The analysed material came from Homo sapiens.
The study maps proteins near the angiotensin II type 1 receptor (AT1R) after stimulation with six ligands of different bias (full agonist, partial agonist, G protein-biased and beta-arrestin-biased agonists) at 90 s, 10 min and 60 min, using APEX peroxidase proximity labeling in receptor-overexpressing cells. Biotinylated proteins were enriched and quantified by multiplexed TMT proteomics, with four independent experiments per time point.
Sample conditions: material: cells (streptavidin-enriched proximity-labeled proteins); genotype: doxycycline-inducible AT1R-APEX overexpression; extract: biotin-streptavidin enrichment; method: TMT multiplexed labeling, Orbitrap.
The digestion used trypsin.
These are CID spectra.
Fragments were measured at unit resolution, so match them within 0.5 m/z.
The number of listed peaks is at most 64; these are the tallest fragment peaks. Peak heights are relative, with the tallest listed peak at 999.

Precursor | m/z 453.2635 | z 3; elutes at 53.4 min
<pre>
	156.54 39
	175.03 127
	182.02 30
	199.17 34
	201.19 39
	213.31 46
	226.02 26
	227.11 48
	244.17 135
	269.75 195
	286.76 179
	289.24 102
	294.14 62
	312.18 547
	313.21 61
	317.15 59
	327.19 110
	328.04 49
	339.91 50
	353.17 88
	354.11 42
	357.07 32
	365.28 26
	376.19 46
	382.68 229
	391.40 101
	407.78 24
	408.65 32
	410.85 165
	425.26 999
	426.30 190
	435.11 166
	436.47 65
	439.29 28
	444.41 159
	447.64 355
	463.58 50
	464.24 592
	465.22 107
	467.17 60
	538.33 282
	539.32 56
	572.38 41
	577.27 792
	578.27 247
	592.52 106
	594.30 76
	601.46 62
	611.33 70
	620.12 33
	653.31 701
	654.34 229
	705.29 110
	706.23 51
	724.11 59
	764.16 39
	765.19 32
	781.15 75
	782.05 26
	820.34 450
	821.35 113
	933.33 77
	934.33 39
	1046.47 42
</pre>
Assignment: [+229.1629]-SFLQDLIHR (99%)
Chemical formula: C59[13C]4H101N16[15N]O16 | Matched intensity: 76% | Source protein: Metal cation symporter ZIP14 (SLC39A14, Q15043) | Protein positions: 42-50 | Organism: Homo sapiens | Neutral mass: 1356.769 Da | Termini: one end was not made by the enzyme | Order not fixed by the main ion series: none
Fragment matches: y1 = 175.03 | y2 = 312.18 | y2++ = 156.54 | y3 = 425.26 | y4 = 538.33 | y4++ = 269.75 | y5 = 653.31 | y5++ = 327.19 | y6++ = 391.40 | b1 = 317.15 | b2 = 464.24 | b3 = 577.27 | b4 = 705.29 | b4++ = 353.17 | b5 = 820.34 | b5++ = 410.85 | b6 = 933.33 | b6++ = 467.17 | b7 = 1046.47 | b8++ = 592.52 | y2-H2O = 294.14 | a1 or b3++ = 289.24 | y6-NH3++ or y6-H2O++ = 382.68 | y3 isotope = 426.30 | b2 isotope = 465.22 | y4 isotope = 539.32 | b3 isotope = 578.27 | y5 isotope = 654.34 | b4 isotope = 706.23 | b5 isotope = 821.35 | b6 isotope = 934.33